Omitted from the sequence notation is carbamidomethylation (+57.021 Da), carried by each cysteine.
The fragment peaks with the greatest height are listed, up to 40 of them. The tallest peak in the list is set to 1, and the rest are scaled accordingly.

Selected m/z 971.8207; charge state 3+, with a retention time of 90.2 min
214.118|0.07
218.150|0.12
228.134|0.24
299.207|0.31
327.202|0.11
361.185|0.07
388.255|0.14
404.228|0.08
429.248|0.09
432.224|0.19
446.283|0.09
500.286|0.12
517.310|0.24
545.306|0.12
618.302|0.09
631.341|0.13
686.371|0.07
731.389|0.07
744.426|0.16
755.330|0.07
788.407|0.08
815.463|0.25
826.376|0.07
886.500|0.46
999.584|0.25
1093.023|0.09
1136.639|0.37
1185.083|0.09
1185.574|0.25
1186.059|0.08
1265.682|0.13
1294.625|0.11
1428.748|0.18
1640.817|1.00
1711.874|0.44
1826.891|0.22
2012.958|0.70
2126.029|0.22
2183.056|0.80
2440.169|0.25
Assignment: LGGVFAWGLGEDAPDYEHLAALNEGLAK, 0.99
Mods: none
Explained intensity: 85%
Backbone bonds with an ion: 20 of 27
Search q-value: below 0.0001
Measured neutral mass: 2912.440 Da
Order not fixed by the main ion series: L1-G3, G10-E11, P14-D15, N23-E24, G25-L26, A27-K28
Annotated peaks:
214.118|0.07 int. GGV
218.150|0.12 y2
228.134|0.24 b3
299.207|0.31 a4
327.202|0.11 b4
361.185|0.07 int. GGVF
388.255|0.14 y4
404.228|0.08 ?
429.248|0.09 ?
432.224|0.19 ?
446.283|0.09 ?
500.286|0.12 ?
517.310|0.24 a6
545.306|0.12 b6
618.302|0.09 ?
631.341|0.13 y6
686.371|0.07 ?
731.389|0.07 b7
744.426|0.16 y7
755.330|0.07 int. PDYEHL
788.407|0.08 b8
815.463|0.25 y8
826.376|0.07 ?
886.500|0.46 y9
999.584|0.25 y10
1093.023|0.09 ?
1136.639|0.37 y11
1185.083|0.09 y22++
1185.574|0.25 ?
1186.059|0.08 ?
1265.682|0.13 y12
1294.625|0.11 ?
1428.748|0.18 y13
1640.817|1.00 y15
1711.874|0.44 y16
1826.891|0.22 y17
2012.958|0.70 y19
2126.029|0.22 y20
2183.056|0.80 y21
2440.169|0.25 y23

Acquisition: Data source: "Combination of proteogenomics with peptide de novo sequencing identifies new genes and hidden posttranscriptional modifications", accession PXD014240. Sample source (organism): Sordaria macrospora. Recorded for this sample: strain: R19027 (wild type); genotype: wild type; genome: PRJNA391581; material: mycelium; time: 7 days; medium: BMM liquid medium; method: trypsin digestion, pH 8. The digestion used trypsin.